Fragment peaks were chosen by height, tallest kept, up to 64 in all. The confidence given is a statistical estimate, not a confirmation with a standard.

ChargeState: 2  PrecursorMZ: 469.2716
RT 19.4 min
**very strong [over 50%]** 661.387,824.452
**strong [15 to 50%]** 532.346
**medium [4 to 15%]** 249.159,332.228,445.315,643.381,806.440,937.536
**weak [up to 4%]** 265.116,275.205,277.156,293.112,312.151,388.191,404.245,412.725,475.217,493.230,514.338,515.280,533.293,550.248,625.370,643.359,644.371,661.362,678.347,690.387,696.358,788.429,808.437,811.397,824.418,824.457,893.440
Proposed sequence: IYESLGKK 99%
Modified residues: none
Elemental formula: C43H72N10O13
Precursor error: +0.7 ppm
Cleavages seen: 6 of 7
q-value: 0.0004
Observed mass: 936.529 Da
Residues the ladder does not order: none
Peak labels:
a2 249.159
YE-28 internal 265.116
y2 275.205
b2 277.156
YE internal 293.112
y3 332.228
b3-18 388.191
y7^2 412.725
y4 445.315
b4-18 475.217
b4 493.230
y5-18 514.338
y5 532.346
y6-18 643.381
y6-17 644.371
y6 661.387
y7-18 806.440
y7 824.452
precursor 937.536

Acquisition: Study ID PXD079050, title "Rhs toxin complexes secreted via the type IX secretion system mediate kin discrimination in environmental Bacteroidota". The sample is from Chryseobacterium nematophagum. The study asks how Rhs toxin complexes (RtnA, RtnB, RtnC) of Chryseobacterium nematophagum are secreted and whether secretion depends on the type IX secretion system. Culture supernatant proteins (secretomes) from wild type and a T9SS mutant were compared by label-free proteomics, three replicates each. Experimental condition: material: culture supernatant (secreted proteins); time: overnight culture; extract: TCA precipitation. Digestion protease: trypsin. Data acquired on timsTOF HT.